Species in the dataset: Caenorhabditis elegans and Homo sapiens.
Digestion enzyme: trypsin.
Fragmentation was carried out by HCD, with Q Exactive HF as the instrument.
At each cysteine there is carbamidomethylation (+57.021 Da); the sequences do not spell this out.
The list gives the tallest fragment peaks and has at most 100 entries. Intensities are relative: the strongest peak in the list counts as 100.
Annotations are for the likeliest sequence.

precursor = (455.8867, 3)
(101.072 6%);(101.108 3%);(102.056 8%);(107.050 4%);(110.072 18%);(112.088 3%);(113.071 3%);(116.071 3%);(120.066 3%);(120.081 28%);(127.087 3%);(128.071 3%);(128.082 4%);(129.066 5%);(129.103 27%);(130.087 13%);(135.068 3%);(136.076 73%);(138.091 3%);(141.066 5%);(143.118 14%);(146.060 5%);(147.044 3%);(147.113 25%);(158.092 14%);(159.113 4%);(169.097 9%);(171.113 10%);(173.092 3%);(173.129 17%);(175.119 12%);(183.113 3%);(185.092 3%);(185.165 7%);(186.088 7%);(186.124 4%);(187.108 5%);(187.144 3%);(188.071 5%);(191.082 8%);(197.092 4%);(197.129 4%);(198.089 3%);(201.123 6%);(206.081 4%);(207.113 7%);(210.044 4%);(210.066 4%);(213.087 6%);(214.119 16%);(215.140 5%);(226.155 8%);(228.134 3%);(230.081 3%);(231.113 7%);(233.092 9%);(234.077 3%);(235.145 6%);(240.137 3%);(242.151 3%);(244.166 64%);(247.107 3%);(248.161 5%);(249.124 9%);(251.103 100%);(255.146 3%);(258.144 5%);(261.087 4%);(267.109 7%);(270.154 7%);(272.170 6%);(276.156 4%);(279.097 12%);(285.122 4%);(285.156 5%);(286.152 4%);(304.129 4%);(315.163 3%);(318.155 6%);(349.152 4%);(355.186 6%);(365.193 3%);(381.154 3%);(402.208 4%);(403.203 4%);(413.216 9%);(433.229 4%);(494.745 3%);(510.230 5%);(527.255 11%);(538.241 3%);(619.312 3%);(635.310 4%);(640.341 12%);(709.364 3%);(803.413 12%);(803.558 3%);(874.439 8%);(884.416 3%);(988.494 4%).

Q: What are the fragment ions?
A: y1 147.11, y2 276.16, y3 413.22, y3++ 207.11, y4 527.26, y5 640.34, y6 803.41, y6++ 402.21, y7 874.44, y8 988.49, y8++ 494.75, b2 279.10, y1-H2O 129.10, y1-NH3 130.09, y2-H2O 258.14, y4-NH3 510.23, b2-H2O 261.09, a2 251.10, int VNA 285.16, int NAY 349.15, int INH 365.19, int NHE 381.15, Imm-K 101.11, Imm-E 102.06, Imm-H 110.07, Imm-Y 136.08

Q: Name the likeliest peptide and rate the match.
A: DYVNAYINHEK
Certainty: 99%